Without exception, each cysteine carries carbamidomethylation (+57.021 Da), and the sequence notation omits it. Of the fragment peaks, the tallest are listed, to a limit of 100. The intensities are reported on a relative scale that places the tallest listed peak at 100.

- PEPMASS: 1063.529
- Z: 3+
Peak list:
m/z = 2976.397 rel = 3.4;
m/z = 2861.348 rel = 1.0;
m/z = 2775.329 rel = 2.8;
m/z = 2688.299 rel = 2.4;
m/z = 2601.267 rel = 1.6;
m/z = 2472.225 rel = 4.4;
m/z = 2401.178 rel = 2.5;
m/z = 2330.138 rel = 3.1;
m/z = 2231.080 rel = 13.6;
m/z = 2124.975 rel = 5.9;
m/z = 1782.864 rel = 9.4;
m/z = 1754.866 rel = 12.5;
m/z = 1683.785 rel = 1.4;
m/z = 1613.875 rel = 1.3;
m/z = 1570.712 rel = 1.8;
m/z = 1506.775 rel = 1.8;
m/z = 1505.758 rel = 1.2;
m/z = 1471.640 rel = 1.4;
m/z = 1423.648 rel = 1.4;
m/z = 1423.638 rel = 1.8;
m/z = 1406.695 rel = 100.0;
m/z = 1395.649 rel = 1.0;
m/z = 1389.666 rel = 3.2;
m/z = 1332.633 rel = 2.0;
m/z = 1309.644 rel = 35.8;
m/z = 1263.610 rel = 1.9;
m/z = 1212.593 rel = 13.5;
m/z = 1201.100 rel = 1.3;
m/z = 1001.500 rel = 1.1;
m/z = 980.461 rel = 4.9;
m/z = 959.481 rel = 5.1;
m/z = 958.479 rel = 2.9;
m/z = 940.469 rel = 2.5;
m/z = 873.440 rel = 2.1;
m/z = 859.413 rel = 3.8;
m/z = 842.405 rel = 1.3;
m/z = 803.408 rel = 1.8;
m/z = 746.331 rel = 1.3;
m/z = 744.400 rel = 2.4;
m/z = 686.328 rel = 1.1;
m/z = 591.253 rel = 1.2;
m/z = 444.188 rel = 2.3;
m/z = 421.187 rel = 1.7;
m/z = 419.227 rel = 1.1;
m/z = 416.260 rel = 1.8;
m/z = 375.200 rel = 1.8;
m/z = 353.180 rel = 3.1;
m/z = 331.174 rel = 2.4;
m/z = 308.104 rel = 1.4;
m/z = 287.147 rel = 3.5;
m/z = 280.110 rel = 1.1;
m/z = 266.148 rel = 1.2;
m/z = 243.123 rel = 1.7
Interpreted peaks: none
Interpretation: no peptide assigned
Precursor neutral mass: 3187.565 Da

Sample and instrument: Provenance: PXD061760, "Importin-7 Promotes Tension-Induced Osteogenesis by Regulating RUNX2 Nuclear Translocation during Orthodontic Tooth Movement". The sample comes from Rattus norvegicus. Sample details: material: bone marrow mesenchymal stem cells (lysate); pull-down: IgG control; extract: immunoprecipitate. Proteolysis: trypsin. Spectrometer: Q Exactive. Multiply charged fragments may be listed at their singly charged m/z, since the data were charge-deconvoluted.